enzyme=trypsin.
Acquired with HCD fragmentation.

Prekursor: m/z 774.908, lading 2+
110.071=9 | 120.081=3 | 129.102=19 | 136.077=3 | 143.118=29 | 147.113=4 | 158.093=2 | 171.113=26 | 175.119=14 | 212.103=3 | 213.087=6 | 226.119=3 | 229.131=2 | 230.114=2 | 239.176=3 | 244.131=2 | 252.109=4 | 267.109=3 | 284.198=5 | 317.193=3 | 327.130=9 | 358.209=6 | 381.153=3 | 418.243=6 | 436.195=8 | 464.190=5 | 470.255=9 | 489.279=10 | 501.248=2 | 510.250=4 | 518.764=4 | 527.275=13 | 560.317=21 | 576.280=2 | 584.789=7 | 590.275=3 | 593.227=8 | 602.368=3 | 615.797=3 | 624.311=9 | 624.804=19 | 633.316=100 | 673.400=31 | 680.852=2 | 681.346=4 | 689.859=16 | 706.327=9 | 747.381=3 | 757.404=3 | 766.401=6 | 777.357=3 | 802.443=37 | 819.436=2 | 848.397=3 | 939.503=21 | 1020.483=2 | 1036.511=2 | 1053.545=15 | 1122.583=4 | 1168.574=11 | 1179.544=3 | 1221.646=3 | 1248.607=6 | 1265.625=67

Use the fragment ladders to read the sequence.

Charge 2+ and m/z 774.908 put the neutral mass of the precursor at 1547.801 Da.

y ladder, starting at 19.018 for water plus a proton, read from the C-terminus:
y1 175.119: +156.101 = R
y3 317.193: +142.074 = a mass that would fit A + A
y4 418.243: +101.050 = T
y5 489.279: +71.036 = A
y6 560.317: +71.038 = A
y7 673.400: +113.083 = L/I
y8 802.443: +129.043 = E
y9 939.503: +137.060 = H
y10 1053.545: +114.042 = N
y11 1168.574: +115.029 = D
y12 1265.625: +97.051 = P
Taking the last y ion from MH+ leaves 283.18 = an unread stretch

b series, reading in from the N-terminus, initial value a proton (1.007):
b2 171.113: +170.106 = a gap that may be A + V, or G + L/I (this step gives no order)
b3 284.198: +113.085 = L/I
b(n) 747.381: +463.183 = an unread stretch

Together the steps give <170.106>LPDNHELAAT<142.074>R, with each open stretch written as its mass. L stands for leucine or isoleucine, which have the same mass.

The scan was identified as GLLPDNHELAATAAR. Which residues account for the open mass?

- GL: calculated 170.106, observed 170.106
- AA: calculated 142.074, observed 142.074
The peptide's calculated mass is 1547.806 Da.

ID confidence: 99%
Ion assignments: imm(H) = 110.071, a2 = 143.118, y1-NH3 = 158.093, b2 = 171.113, y1 = 175.119, internal PD = 213.087, internal AAT-H2O = 226.119, y2-NH3 = 229.131, internal AAT = 244.131, internal NH = 252.109, internal HE = 267.109, b3 = 284.198, y3 = 317.193, internal PDN = 327.130, internal NHE = 381.153, y4 = 418.243, internal PDNH = 464.190, y9(2+) = 470.255, y5 = 489.279, y10-NH3(2+) = 518.764, y10(2+) = 527.275, y6 = 560.317, y11-NH3(2+) = 576.280, y11(2+) = 584.789, y12-H2O(2+) = 624.311, y12-NH3(2+) = 624.804, y12(2+) = 633.316, y7 = 673.400, y13-H2O(2+) = 680.852, y13-NH3(2+) = 681.346, y13(2+) = 689.859, b7 = 747.381, parent-NH3(2+) = 766.401, y8 = 802.443, y9 = 939.503, y10-NH3 = 1036.511, y10 = 1053.545, y11 = 1168.574, y12-NH3 = 1248.607, y12 = 1265.625
Probable second peptide in the scan: SVTDKPTMIKVTTTIGFGSPNK, 3+, precursor 774.75. Ions: y1 = 147.113, y3 = 358.209, y8 = 819.436, y11 = 1122.583, y12 = 1221.646